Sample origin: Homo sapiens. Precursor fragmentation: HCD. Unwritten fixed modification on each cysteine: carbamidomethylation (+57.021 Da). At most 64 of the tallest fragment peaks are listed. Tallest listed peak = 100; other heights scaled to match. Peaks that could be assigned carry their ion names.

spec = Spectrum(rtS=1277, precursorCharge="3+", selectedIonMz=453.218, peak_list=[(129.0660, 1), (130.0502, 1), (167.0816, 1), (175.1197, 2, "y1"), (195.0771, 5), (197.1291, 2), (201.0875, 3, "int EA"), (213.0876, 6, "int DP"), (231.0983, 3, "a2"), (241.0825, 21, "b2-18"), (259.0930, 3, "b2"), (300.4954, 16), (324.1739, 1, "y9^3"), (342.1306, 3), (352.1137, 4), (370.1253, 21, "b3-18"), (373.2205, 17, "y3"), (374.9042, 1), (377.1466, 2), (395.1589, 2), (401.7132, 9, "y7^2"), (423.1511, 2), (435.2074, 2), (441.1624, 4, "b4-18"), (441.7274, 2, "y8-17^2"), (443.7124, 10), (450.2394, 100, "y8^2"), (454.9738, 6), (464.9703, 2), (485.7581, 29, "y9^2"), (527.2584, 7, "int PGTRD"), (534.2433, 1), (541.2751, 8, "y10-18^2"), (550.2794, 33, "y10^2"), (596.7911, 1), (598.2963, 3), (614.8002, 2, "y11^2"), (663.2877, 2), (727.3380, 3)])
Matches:
- EEEAPGTRDPTR | very high
Elemental formula: C54H88N18O23
Bond coverage: 7 of 11
Protein: Exosome complex component MTR3 (EXOSC6, Q5RKV6)
Protein's organism: Homo sapiens
Stretches of unproven order: G6-D9, P10-T11